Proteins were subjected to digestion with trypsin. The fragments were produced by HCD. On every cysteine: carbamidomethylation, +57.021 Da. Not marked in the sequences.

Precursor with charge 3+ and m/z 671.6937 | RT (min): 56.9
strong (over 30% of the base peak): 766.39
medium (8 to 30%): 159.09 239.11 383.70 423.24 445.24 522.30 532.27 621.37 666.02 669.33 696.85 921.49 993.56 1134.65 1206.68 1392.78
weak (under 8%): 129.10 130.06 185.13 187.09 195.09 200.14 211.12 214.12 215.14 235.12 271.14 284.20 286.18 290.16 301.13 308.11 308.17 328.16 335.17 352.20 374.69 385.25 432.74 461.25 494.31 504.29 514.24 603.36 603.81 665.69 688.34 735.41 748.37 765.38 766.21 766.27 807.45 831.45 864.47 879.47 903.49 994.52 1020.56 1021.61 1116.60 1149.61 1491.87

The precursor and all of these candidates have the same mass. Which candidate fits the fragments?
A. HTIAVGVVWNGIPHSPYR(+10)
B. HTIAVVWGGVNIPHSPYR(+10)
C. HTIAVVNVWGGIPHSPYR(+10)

Choice B (HTIAVVWGGVNIPHSPYR(+10)). Matched b and y fragment ions: 14 for A, 23 for B and 17 for C.

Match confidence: confident, 99%
Assigned peaks: imm W (159.09), y1 (185.13), a2 (211.12), int. VN (214.12), int. TI (215.14), int. PH (235.12), b2 (239.11), int. GVN (271.14), int. IAV (284.20), int. TIA (286.18), int. WGG (301.13), int. GGVN (328.16), y5++ (335.17), b3 (352.20), y6-H2O++ (374.69), y6++ (383.70), int. TIAV (385.25), b4 (423.24), b8++ (432.74), y3 (445.24), b9++ (461.25), a5 (494.31), b5-H2O (504.29), b5 (522.30), y4 (532.27), b6-H2O (603.36), y11++ (603.81), b6 (621.37), parent-H2O+++ (665.69), parent-NH3+++ (666.02), y5 (669.33), y12-NH3++ (688.34), y12++ (696.85), y6 (766.39), b7 (807.45), y15++ (831.45), b8 (864.47), y7 (879.47), b9-H2O (903.49), b9 (921.49), b10 (1020.56), b11-H2O (1116.60), y10 (1149.61)